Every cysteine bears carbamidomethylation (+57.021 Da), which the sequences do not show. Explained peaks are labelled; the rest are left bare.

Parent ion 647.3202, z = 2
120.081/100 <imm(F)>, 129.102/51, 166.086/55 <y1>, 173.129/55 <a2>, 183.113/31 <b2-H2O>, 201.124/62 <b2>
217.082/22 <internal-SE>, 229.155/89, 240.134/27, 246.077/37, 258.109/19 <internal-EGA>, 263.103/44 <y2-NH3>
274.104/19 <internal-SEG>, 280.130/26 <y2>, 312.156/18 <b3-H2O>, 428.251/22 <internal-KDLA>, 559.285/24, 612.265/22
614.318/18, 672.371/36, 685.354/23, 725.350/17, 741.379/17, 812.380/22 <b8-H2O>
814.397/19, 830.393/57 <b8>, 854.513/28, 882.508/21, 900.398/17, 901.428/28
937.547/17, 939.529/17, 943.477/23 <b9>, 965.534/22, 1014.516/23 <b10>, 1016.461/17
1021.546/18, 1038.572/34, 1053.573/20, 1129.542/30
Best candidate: LSEGAEKDLANF - fairly confident
Monoisotopic mass: 1292.6248 Da
Mass error: +0.8 ppm
Bond coverage: 5 of 11
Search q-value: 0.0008
Protein's organism: Caenorhabditis elegans

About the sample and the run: Sample from Caenorhabditis elegans. Conditions of this sample: strain: syp-4::ha(ie29); gfp::cosa-1(meIs8); genotype: HA-tagged SYP-4, GFP-tagged COSA-1; material: meiotic nuclei from germline; time: young adult (48 hours after L1); medium: peptone-enriched nematode growth medium with E. coli OP50; treatment: bait: anti-HA antibody (SYP-4::HA); extract: anti-HA immunoprecipitation, in-gel digestion. The digestion used chymotrypsin.